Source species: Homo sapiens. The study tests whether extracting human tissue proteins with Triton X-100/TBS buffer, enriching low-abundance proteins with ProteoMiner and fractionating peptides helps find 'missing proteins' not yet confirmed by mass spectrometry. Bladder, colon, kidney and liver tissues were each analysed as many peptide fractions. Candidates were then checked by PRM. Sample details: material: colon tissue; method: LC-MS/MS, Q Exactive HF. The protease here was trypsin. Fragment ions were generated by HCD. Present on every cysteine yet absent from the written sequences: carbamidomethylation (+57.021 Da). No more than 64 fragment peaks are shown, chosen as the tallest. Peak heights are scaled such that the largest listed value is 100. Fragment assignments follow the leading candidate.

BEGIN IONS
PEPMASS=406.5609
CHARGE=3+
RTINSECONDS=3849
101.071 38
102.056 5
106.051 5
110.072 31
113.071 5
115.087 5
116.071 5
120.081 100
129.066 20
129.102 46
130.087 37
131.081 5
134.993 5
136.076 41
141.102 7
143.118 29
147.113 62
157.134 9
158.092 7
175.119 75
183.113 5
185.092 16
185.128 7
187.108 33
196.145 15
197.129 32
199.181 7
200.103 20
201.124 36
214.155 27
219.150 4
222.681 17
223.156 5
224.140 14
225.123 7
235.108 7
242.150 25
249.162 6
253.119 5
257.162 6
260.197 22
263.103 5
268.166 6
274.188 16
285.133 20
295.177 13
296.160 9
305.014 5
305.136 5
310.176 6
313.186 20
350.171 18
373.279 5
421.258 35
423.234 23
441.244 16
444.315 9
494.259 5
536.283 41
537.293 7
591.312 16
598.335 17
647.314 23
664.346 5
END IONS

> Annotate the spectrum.
- 175.119: y1
- 274.188: y2
- 421.258: y3
- 536.283: y4
- 664.346: y5
- 242.150: b2
- 313.186: b3
- 441.244: b4
- 158.092: y1-NH3
- 257.162: y2-NH3
- 647.314: y5-NH3
- 224.140: b2-H2O
- 225.123: b2-NH3
- 295.177: b3-H2O
- 296.160: b3-NH3
- 423.234: b4-H2O
- 101.071: a1
- 214.155: a2
- 157.134: internal IA-CO
- 185.128: internal IA
- 200.103: internal AQ
- 235.108: internal DF-CO
- 263.103: internal DF
- 120.081: imm F

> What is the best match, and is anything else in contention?
QIAQLQDFVR (confidence 0.99)